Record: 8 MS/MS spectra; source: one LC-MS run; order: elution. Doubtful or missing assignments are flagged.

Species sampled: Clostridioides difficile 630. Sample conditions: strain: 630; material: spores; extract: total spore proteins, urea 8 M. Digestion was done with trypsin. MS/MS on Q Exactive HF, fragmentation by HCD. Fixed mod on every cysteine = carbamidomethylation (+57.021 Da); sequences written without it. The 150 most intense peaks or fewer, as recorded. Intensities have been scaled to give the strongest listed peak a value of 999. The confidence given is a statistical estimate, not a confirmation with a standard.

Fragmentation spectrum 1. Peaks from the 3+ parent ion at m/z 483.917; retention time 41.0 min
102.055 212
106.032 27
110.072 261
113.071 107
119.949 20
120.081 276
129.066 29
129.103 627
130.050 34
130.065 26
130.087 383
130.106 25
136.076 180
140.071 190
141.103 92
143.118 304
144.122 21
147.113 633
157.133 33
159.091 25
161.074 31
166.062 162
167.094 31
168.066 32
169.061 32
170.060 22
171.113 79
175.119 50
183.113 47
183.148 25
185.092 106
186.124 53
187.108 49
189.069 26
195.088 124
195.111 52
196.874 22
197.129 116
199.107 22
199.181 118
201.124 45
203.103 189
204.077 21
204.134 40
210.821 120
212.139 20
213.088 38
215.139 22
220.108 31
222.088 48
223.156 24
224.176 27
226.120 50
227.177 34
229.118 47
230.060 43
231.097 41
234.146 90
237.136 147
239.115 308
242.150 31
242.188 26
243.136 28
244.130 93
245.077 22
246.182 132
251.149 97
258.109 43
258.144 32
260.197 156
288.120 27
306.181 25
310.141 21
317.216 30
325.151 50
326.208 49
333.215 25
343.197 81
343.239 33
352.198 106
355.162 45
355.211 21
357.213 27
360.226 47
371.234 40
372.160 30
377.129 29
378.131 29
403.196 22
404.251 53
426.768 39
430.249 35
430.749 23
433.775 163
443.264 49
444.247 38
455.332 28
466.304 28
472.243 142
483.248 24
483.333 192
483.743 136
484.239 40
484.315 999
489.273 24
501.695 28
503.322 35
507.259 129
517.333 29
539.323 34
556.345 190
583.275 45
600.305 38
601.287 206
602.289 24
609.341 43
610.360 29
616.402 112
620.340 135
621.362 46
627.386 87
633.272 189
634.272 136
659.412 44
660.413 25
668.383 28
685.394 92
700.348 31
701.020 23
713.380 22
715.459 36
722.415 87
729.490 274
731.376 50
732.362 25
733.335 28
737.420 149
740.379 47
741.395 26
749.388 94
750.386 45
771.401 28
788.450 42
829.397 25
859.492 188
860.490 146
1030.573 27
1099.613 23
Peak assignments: y1 +K at 147.113; y2 +V at 246.182; y3 +N at 360.226; y4 +M[+15.9949] at 507.259; y5 +I at 620.340; y6 +E at 749.388; b2 +KD at 244.130; b4 +EV at 472.243; b5 +E at 601.287; b6 +V at 700.348; b7 +E at 829.397; y1-H2O at 129.103; y1-NH3 at 130.087; y3-NH3 at 343.197; y4-CH4SO at 443.264; y5-CH4SO at 556.345; y6-H2O at 731.376; y6-NH3 at 732.362; b2-H2O at 226.120; b3-H2O at 355.162; b5-H2O at 583.275; a4 at 444.247; Imm-E at 102.055; b5 isotope at 602.289; y6 isotope at 750.386
Proposed peptides:
- KDEVEVEIM[+15.9949]NVK picked at isotope +1 99%
Modified residues: oxidation on M9 | Elemental formula: C61H105N15O23S | Cleavages seen: 9 of 11

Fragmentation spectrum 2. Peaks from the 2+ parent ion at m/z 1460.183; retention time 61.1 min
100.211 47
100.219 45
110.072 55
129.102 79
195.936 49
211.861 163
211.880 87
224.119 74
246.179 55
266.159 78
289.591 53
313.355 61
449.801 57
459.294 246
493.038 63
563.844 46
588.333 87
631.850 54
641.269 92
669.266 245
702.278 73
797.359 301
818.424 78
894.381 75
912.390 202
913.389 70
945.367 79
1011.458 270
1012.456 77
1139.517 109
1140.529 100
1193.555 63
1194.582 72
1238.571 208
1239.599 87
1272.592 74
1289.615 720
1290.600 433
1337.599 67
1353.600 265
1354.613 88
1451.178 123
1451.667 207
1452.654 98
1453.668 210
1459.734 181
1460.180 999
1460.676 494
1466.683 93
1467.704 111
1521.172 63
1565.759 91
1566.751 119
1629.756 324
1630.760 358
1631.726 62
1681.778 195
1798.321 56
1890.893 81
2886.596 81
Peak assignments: y2 +VK at 246.179; y4 +NV at 459.294; y5 +E at 588.333; y7 +TE at 818.424; y10 +EN[+0.9840]M at 1193.555; y11 +P at 1290.600; y12 +Y at 1453.668; y13 +I at 1566.751; y14 +D at 1681.778; y20++ at 1194.582; b5 at 669.266; b6 +K at 797.359; b7 +D at 912.390; b8 +V at 1011.458; b9 +Q at 1139.517; b10 +V at 1238.571; b11 +D at 1353.600; b12 +I at 1466.683; b13 +Y at 1629.756; b22++ at 1337.599; y1-H2O at 129.102; y11-H2O at 1272.592; y16-H2O at 1890.893; b7-H2O at 894.381; a5 at 641.269; precursor-H2O++ at 1451.178; precursor++ at 1460.180; Imm-H at 110.072; b7 isotope at 913.389; b8 isotope at 1012.456; b9 isotope at 1140.529; b11 isotope at 1354.613; precursor-H2O++ isotope at 1451.667; precursor++ isotope at 1460.676; b13 isotope at 1630.760
Proposed peptides:
- WSEEHKDVQVDIYPEN[+0.9840]MTEENVVK 75%
- WSEEHKDVQVDIYPENMTEENVVK picked at isotope +1 15%
The extra dalton could be deamidation or an isotope peak.

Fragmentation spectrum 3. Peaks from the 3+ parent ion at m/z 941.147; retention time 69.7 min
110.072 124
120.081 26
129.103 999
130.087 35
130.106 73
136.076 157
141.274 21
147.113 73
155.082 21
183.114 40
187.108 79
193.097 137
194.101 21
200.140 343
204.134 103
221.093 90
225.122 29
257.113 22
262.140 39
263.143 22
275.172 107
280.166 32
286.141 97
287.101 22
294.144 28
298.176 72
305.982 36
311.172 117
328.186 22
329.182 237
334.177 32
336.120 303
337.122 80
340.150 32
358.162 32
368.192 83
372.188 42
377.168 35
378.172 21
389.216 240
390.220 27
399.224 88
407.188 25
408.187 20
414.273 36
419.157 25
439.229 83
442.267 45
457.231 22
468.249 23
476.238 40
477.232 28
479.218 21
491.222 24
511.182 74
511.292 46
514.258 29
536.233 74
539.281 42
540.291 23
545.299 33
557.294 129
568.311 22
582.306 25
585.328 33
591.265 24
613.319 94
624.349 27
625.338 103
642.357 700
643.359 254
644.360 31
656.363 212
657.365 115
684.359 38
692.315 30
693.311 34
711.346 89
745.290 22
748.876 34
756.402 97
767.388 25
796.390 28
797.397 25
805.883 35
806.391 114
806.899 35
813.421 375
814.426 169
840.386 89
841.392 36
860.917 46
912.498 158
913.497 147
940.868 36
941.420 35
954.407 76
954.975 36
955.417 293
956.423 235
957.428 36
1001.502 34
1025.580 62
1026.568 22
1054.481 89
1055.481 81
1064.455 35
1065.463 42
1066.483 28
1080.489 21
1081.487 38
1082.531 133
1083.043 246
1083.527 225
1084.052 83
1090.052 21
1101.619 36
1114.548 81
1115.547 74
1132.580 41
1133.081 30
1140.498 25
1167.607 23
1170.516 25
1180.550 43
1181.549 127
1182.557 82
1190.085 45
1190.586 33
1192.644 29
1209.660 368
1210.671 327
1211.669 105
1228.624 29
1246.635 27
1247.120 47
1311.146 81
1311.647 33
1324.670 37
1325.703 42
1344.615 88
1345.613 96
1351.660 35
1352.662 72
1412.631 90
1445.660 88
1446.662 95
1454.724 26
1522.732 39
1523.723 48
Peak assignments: y1 +K at 147.113; y2 +G at 204.134; y3 +A at 275.172; y4 +N at 389.216; y6 +GV at 545.299; y7 +P at 642.357; y8 +N at 756.402; y9 +G at 813.421; y10 +V at 912.498; y11 +L at 1025.580; y13 +PS at 1209.660; y21++ at 1082.531; b2 +AK at 200.140; b3 +E at 329.182; b4 +L at 442.267; b5 +D at 557.294; b6 +V at 656.363; b14++ at 805.883; y1-H2O at 129.103; y1-NH3 at 130.087; y2-NH3 at 187.108; y4-NH3 at 372.188; y7-NH3 at 625.338; y9-NH3 at 796.390; y13-NH3 at 1192.644; b2-NH3 at 183.114; b3-H2O at 311.172; b5-H2O at 539.281; a4 at 414.273; internal PG at 155.082; internal PLS-H2O at 280.166; internal PLS at 298.176; internal LDV at 328.186; internal ELD-H2O at 340.150; internal ELD at 358.162; internal VGNP at 368.192; internal PGVNA at 439.229; internal ELDV at 457.231; internal HEED at 511.182; internal PSLVGN at 568.311; internal PLSFH at 582.306; internal PLSFHE at 711.346; Imm-H at 110.072; Imm-F at 120.081; y1-H2O isotope at 130.106; y4 isotope at 390.220; y7 isotope at 643.359; y7 2nd isotope at 644.360; b6 isotope at 657.365; y9-NH3 isotope at 797.397; b14++ isotope at 806.391; b14++ 2nd isotope at 806.899; y9 isotope at 814.426; y10 isotope at 913.497; y21++ isotope at 1083.043; y13 isotope at 1210.671; y13 2nd isotope at 1211.669
Proposed peptides:
- AKELDVPLSFHEEDPSLVGNPGVNAGK picked at isotope +2 99%
Modified residues: none | Elemental formula: C124H195N33O42 | Cleavages seen: 16 of 26

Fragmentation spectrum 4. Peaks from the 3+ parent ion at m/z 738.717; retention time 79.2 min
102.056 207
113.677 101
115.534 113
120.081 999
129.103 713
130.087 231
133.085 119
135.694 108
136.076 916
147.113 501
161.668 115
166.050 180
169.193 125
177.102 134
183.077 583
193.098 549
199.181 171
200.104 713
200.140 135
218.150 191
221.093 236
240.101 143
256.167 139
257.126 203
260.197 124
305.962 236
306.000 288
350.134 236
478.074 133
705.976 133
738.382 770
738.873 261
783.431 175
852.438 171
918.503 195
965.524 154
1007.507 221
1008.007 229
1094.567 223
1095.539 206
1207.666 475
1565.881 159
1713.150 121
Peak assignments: y1 +K at 147.113; y2 +A at 218.150; y7 at 852.438; y8 +I at 965.524; y9 +E at 1094.567; y10 +L at 1207.666; y14++ at 783.431; y18++ at 1007.507; b2 +AQ at 200.104; b3 +G at 257.126; y1-H2O at 129.103; y1-NH3 at 130.087; y2-H2O at 200.140; b2-NH3 at 183.077; b3-NH3 at 240.101; precursor+++ at 738.382; internal GY-CO at 193.098; internal GY at 221.093; internal GYE at 350.134; Imm-E at 102.056; Imm-Y at 136.076; y18++ isotope at 1008.007
Proposed peptides:
- AQGYEVGTSLLEIDKVEYAK picked at isotope +1 90%
Modified residues: none | Elemental formula: C99H157N23O34 | Cleavages seen: 9 of 19

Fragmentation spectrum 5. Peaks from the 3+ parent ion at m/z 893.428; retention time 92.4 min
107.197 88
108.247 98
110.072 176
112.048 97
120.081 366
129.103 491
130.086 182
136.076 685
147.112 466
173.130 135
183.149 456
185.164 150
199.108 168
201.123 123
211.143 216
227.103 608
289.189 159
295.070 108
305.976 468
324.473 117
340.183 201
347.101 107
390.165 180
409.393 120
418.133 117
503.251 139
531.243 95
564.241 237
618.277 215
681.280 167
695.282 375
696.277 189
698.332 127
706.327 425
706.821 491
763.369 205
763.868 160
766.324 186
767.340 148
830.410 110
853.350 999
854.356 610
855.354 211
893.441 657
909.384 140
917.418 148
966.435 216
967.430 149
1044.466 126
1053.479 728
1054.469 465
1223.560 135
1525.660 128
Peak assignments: y1 +K at 147.112; y3 +AA at 289.189; y5 +CD at 564.241; y6 +M at 695.282; y7 +A at 766.324; y8 +S at 853.350; y9 +I at 966.435; y10 +S at 1053.479; y14 at 1525.660; b2 +LP at 211.143; b3 +E at 340.183; b4 +Y at 503.251; y1-H2O at 129.103; y1-NH3 at 130.086; y2-NH3 at 201.123; a2 at 183.149; internal PE-CO at 199.108; internal PE at 227.103; internal CDA at 347.101; internal PEY at 390.165; internal PEYID at 618.277; Imm-H at 110.072; Imm-Y at 136.076; y8 isotope at 854.356; y8 2nd isotope at 855.354; y9 isotope at 967.430
Proposed peptides:
- LPEYIDIHGIEEDVSISAMCDAAK picked at isotope +2 99%
Modified residues: only the fixed ones | Elemental formula: C115H182N28O41S2 | Cleavages seen: 12 of 23

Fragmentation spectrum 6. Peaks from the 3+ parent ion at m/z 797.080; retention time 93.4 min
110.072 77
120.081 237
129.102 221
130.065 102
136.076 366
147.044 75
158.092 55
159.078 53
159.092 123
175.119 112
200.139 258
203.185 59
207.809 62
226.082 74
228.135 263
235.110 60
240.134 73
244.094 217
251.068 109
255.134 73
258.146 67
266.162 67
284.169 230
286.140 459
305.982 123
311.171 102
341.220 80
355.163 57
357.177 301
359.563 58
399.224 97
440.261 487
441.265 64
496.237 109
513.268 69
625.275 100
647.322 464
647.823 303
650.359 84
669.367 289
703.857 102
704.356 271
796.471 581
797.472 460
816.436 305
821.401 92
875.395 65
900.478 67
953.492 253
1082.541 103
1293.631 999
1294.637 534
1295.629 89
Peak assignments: y1 +R at 175.119; y4 +PPA at 440.261; y6 +TQ at 669.367; y7 +F at 816.436; y8 +H at 953.492; y11 +PDQ at 1293.631; y11++ at 647.322; y12++ +L at 703.857; b3 +GDI at 286.140; b4 +L at 399.224; b5 +N at 513.268; y1-NH3 at 158.092; b5-NH3 at 496.237; a3 at 258.146; internal LN-CO at 200.139; internal EN-H2O at 226.082; internal LN at 228.135; internal EN at 244.094; internal ILN at 341.220; internal NIE at 357.177; internal PDQHF at 625.275; Imm-H at 110.072; Imm-F at 120.081; y4 isotope at 441.265; y11++ isotope at 647.823; y12++ isotope at 704.356; y11 isotope at 1294.637; y11 2nd isotope at 1295.629
Proposed peptides:
- GDILNIENILPDQHFTQPPAR picked at isotope +1 85%
- GDILNIEN[+0.9840]ILPDQHFTQPPAR 10%
The extra dalton could be deamidation or an isotope peak.
Modified residues: none | Elemental formula: C106H166N30O33 | Cleavages seen: 10 of 20

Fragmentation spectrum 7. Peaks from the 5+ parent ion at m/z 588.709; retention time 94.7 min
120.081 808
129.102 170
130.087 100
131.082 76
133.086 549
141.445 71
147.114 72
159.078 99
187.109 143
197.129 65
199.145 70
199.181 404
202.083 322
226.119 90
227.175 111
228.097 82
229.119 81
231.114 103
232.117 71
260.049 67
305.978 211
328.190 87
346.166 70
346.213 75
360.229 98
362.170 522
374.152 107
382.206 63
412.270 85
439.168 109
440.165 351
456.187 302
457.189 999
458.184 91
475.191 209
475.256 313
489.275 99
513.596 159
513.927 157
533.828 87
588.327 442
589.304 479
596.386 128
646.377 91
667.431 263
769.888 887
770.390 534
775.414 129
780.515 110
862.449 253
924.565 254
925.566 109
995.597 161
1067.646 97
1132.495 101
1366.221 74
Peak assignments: y1 +K at 147.114; y3 +HK at 412.270; y5 +AL at 596.386; y6 +A at 667.431; y7 +L at 780.515; y9 +GS at 924.565; y10 +A at 995.597; y11++ +A at 533.828; b2 +GT at 159.078; y1-H2O at 129.102; y1-NH3 at 130.087; b3-H2O at 228.097; a2 at 131.082; internal FGDH at 457.189; Imm-F at 120.081; y9 isotope at 925.566
Proposed peptides:
- GTSPANTAAGFGDHYAGLALAAGSLAALHKK picked at isotope +1 85%
- other 15%
Modified residues: none | Elemental formula: C130H204N38O40 | Cleavages seen: 9 of 30

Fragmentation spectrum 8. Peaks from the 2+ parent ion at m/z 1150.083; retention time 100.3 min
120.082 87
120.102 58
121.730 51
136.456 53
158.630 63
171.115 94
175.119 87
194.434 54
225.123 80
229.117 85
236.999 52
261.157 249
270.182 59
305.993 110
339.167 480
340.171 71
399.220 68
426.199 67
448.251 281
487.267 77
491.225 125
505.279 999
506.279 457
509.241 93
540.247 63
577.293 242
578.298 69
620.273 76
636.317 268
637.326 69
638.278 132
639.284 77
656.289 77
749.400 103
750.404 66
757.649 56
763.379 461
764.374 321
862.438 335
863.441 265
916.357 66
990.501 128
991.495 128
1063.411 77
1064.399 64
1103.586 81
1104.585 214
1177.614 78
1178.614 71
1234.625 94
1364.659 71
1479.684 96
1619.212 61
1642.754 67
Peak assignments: y3 +GGK at 261.157; y5 +PF at 505.279; y6 +M at 636.317; y7 +L at 749.400; y12 at 1177.614; b2 +GL at 171.115; b3 +V at 270.182; b4 +E at 399.220; Imm-F at 120.082; y5 isotope at 506.279; y6 isotope at 637.326; y7 isotope at 750.404; y12 isotope at 1178.614
Proposed peptides:
- GLVEMFDNTIGGNTVLMPFGGK picked at isotope +2 85%
- other 15%
Modified residues: none | Elemental formula: C102H161N25O31S2 | Cleavages seen: 8 of 21